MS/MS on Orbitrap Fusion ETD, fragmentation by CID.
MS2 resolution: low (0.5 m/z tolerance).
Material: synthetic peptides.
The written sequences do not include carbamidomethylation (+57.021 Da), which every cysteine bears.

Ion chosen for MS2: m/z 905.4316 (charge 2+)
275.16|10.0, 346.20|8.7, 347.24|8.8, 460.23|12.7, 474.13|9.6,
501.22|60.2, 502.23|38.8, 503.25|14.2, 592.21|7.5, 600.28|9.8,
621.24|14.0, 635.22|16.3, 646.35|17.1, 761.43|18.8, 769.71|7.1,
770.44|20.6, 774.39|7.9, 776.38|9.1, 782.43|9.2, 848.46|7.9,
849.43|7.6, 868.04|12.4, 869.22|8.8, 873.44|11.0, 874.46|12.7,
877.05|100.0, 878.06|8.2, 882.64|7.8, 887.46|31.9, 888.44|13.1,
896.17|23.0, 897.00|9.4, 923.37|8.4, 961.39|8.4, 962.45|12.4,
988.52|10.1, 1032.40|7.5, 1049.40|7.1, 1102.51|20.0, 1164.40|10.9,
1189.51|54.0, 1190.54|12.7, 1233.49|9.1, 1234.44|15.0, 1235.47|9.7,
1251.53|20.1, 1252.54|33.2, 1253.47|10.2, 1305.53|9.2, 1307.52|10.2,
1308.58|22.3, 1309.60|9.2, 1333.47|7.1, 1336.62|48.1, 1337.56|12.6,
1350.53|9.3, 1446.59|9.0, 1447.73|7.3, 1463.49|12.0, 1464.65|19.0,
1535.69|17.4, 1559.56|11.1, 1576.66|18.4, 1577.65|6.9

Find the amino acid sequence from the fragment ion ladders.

Since the precursor at m/z 905.4316 has charge 2+, its neutral mass is 1808.849 Da.

y series, reading in from the C-terminus, initial value water plus a proton (19.018):
y? 347.24: +328.22 = an unread stretch
y? 460.23: +112.99 = L/I
y? 646.35: +186.12 = W
y? 761.43: +115.08 = D
y? 874.46: +113.03 = L/I
y? 988.52: +114.06 = N
y? 1102.51: +113.99 = N
y? 1189.51: +87.00 = S
y? 1336.62: +147.11 = F
y? 1464.65: +128.03 = K/Q
y? 1535.69: +71.04 = A
Remaining mass between the last y ion and MH+: 274.17 = tentatively C(+57.02) + N, or H + H, order unknown

From the N-terminus, the b series, with one proton (1.007) as its origin:
b2 275.16: +274.15 = tentatively C(+57.02) + N, or H + H, order unknown
b3 346.20: +71.04 = A
b4 474.13: +127.93 = K/Q
b5 621.24: +147.11 = F
b? 1049.40: +428.16 = an unread stretch
b? 1164.40: +115.00 = D
b? 1350.53: +186.13 = W
b? 1463.49: +112.96 = L/I
b? 1576.66: +113.17 = L/I
Last b -> MH+ - H2O (whole peptide): 215.19 = tentatively K/Q + S, or N + T, order unknown

What the steps support is [gap 274.15]A(K/Q)FSNNLDWLL[gap 215.19]; they leave the rest open. Leu and Ile weigh the same, so both are written L.

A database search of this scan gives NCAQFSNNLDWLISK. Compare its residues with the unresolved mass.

NC[Carbamidomethyl] weighs 274.074, for the gap of 274.15.
SK weighs 215.127, for the gap of 215.19.
Total: 1808.852 Da calculated, 1808.849 Da from the precursor.

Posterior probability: 0.99
Peaks accounted for:
275.16 b2
346.20 b3
347.24 y3
460.23 y4
474.13 b4
621.24 b5
646.35 y5
761.43 y6
848.46 y14++
874.46 y7
896.17 precursor-H2O++
988.52 y8
1032.40 b9-NH3
1049.40 b9
1102.51 y9
1164.40 b10
1189.51 y10
1190.54 y10 13C
1333.47 b11-NH3
1336.62 y11
1337.56 y11 13C
1350.53 b11
1446.59 b12-NH3
1463.49 b12
1464.65 y12
1535.69 y13
1559.56 b13-NH3
1576.66 b13
1577.65 b13 13C